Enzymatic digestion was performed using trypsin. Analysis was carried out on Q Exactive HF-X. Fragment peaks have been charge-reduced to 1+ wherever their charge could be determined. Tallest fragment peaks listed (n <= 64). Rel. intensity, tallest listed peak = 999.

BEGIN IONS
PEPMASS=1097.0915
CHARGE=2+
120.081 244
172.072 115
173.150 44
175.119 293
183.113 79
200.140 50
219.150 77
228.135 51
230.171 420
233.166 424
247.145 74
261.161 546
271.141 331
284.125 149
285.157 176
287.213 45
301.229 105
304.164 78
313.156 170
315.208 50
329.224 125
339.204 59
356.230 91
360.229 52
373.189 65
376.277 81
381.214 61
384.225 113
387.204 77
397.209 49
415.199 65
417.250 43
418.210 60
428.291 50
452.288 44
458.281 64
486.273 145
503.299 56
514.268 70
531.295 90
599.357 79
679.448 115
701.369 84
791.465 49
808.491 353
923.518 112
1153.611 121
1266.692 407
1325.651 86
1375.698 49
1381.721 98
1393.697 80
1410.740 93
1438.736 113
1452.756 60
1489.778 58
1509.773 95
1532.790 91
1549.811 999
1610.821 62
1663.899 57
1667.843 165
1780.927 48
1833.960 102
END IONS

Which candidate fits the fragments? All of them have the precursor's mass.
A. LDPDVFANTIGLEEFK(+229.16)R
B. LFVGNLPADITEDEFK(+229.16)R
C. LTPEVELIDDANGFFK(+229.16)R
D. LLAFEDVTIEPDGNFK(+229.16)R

B, sequence LFVGNLPADITEDEFK(+229.16)R. Ion matches (b and y): 3 for A, 14 for B, 2 for C and 2 for D.

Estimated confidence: almost certain, 99%
Peak labels:
| m/z | ion |
|---|---|
| 120.08 | imm F |
| 172.07 | int GN |
| 175.12 | y(1) |
| 200.14 | int NL-CO |
| 219.15 | int FV-CO |
| 228.14 | int NL |
| 230.17 | cleaved tag |
| 233.17 | a(2) |
| 247.15 | int FV |
| 261.16 | b(2) |
| 271.14 | int VGN |
| 284.13 | int PAD |
| 285.16 | int GNL |
| 360.23 | b(3) |
| 384.23 | int VGNL |
| 397.21 | int LPAD |
| 417.25 | b(4) |
| 418.21 | int FVGN |
| 503.30 | a(5) |
| 514.27 | b(5)-NH3 |
| 531.30 | b(5) |
| 679.45 | y(3) |
| 791.47 | y(4)-NH3 |
| 808.49 | y(4) |
| 923.52 | y(5) |
| 1153.61 | y(7) |
| 1266.69 | y(8) |
| 1381.72 | y(9) |
| 1452.76 | y(10) |
| 1532.79 | y(11)-NH3 |
| 1549.81 | y(11) |
| 1833.96 | y(14) |